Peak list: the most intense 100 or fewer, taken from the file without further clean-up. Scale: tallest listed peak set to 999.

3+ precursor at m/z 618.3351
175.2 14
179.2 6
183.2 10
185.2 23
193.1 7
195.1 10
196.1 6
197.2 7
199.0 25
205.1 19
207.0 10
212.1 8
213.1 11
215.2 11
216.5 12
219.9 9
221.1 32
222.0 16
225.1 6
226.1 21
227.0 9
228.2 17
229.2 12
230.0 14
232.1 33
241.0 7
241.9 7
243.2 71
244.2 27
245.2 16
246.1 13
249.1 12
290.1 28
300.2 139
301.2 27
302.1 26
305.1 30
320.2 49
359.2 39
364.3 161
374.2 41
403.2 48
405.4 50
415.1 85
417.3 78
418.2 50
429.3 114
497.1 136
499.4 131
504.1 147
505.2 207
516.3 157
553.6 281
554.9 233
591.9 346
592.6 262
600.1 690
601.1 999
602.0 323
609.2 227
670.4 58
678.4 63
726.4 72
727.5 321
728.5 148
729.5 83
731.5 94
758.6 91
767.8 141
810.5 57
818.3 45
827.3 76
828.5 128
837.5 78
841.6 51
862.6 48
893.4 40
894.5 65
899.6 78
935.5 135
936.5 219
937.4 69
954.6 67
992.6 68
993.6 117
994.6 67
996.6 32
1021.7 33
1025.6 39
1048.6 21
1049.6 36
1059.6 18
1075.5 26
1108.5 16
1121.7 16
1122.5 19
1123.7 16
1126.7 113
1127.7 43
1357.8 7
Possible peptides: {"YGVIVH(+57.02)DIATPNLIDR": "favoured", "YGVIVHD(+57.02)IATPNLIDR": "outside chance"}
Observed mass: 1851.983 Da
Identified fragments (best match):
b2	221.1
y2	290.1
b3	320.2
y3	403.2
y7²⁺ or b4-H2O	415.1
y4-NH3	499.4
y4	516.3
b6	726.4
y6	727.5
y6 13C	728.5
y13-H2O²⁺	758.6
y13²⁺	767.8
y7-H2O	810.5
y7	828.5
b7	841.6
y8	899.6
b8-H2O	936.5
b8-H2O 13C	937.4
b8	954.6
b9	1025.6
b10	1126.7

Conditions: Sample species: Saccharomyces cerevisiae. Enzyme: trypsin. Spectra were acquired on Orbitrap Fusion. Low-resolution MS/MS; allow 0.5 m/z on fragment masses.